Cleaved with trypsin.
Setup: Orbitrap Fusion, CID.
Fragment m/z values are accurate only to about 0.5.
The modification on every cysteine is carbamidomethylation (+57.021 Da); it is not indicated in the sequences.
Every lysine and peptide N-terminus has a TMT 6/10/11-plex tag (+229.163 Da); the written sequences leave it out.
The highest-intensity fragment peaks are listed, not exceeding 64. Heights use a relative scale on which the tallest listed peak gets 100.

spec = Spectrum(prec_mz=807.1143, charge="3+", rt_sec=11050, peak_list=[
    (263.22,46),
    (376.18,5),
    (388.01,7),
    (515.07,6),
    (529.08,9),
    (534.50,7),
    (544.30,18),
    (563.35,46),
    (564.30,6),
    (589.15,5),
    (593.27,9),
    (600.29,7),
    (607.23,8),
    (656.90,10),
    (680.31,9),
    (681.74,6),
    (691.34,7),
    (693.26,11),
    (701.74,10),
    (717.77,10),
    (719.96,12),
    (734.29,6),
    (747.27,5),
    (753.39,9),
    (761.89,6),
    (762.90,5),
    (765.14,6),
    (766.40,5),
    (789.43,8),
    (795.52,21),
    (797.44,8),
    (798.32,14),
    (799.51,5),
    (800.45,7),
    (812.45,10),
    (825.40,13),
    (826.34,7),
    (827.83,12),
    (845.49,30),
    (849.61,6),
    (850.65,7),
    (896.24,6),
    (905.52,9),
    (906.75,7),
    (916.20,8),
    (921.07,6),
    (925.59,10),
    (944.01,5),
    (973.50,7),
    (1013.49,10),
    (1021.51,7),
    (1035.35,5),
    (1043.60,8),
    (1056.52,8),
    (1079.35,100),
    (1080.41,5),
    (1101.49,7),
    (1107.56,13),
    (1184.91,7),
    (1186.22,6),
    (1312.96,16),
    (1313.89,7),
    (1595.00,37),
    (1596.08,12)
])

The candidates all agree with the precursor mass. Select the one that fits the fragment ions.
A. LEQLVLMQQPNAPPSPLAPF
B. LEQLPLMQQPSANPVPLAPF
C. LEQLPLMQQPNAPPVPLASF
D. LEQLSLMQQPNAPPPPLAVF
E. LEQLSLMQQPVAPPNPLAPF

A, sequence LEQLVLMQQPNAPPSPLAPF.

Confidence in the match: 0.99
Peak identities: y2 at 263.22, b7++ at 529.08, y5 at 544.30, b3 at 600.29, b9++ at 656.90, b11-H2O++ at 753.39, b5-NH3 at 795.52, b12++ at 798.32, b5 at 812.45, y8 at 825.40, y8 isotope at 826.34, b6 at 925.59, b17++ at 1043.60, b7 at 1056.52, b18++ at 1079.35, y11 at 1107.56, b12 at 1595.00, b12 isotope at 1596.08